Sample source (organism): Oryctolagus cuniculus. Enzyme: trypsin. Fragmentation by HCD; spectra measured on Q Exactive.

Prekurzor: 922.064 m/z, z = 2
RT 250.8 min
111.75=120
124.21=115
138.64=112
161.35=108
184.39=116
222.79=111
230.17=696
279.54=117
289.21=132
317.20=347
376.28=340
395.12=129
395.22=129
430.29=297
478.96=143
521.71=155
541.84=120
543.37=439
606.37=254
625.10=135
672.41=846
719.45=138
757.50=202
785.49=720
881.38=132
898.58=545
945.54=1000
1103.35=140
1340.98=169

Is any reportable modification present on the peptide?
Yes. To report: a TMT 6/10/11-plex tag on the N-terminus and a TMT 6/10/11-plex tag on K12.

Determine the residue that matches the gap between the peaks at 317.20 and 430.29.
The gap equals 113.09 and corresponds to leucine or isoleucine (L/I), which has a residue mass of 113.08.

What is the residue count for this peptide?
It contains 12 residues.

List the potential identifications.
{"(tmt)-SLLELIPELTEK(tmt)": "99%"}

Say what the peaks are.
y1 +K(tmt): 376.28
y3 +TE: 606.37
y4 +L: 719.45
y6 +PE: 945.54
b1 +(tmt)-S: 317.20
b2 +L: 430.29
b3 +L: 543.37
b4 +E: 672.41
b5 +L: 785.49
b6 +I: 898.58
a1: 289.21
a5: 757.50
tag ion: 230.17

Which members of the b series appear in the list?
b1, b2, b3, b4, b5 and b6.